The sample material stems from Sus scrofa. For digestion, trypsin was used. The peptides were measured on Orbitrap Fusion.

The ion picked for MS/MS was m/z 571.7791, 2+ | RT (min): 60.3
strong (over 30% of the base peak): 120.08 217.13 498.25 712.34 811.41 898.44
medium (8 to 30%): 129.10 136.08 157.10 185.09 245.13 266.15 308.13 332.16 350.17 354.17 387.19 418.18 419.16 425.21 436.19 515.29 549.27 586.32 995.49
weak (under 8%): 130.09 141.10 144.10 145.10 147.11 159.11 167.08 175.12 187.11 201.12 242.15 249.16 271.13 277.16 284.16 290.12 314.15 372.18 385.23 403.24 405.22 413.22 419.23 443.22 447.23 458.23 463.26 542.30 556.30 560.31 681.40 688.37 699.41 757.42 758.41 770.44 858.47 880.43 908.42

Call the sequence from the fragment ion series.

At charge 2+, a precursor m/z of 571.7791 gives a neutral mass of 1141.544 Da.

Reading the y ions from the C-terminus, with water plus a proton (19.018) as the start:
y1 147.11: +128.09 = K
y2 308.13: +161.02 = C(+58.01)
y3 436.19: +128.06 = Q
y4 549.27: +113.08 = L/I
y5 712.34: +163.07 = Y
y6 811.41: +99.07 = V
y7 898.44: +87.03 = S
y8 995.49: +97.05 = P
Between the last y ion and the whole peptide (MH+): 147.06 = F

b fragments, read from the N-terminus, starting with one proton (1.007):
b2 245.13: +244.12 = maybe F + P, or L/I + M; order not shown
b3 332.16: +87.03 = S

The peptide FPSVYLQC[Carboxymethyl]K is the match, with a theoretical mass of 1141.548 Da. These steps cannot tell L from I.

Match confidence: very strong
Labelled peaks:
m/z 147.11: y1
m/z 308.13: y2
m/z 436.19: y3
m/z 549.27: y4
m/z 712.34: y5
m/z 811.41: y6
m/z 898.44: y7
m/z 995.49: y8
m/z 498.25: y8^2+
m/z 245.13: b2
m/z 332.16: b3
m/z 129.10: y1-18
m/z 130.09: y1-17
m/z 290.12: y2-18
m/z 418.18: y3-18
m/z 419.16: y3-17
m/z 880.43: y7-18
m/z 314.15: b3-18
m/z 413.22: b4-18
m/z 217.13: a2
m/z 157.10: int(PS-28)
m/z 159.11: int(SV-28)
m/z 167.08: int(PS-18)
m/z 185.09: int(PS)
m/z 187.11: int(SV)
m/z 242.15: int(LQ)
m/z 249.16: int(YL-28)
m/z 266.15: int(PSV-18)
m/z 277.16: int(YL)
m/z 284.16: int(PSV)
m/z 350.17: int(SVY)
m/z 405.22: int(YLQ)
m/z 447.23: int(PSVY)
m/z 463.26: int(SVYL)
m/z 560.31: int(PSVYL)
m/z 688.37: int(PSVYLQ)
m/z 120.08: Imm-F
m/z 136.08: Imm-Y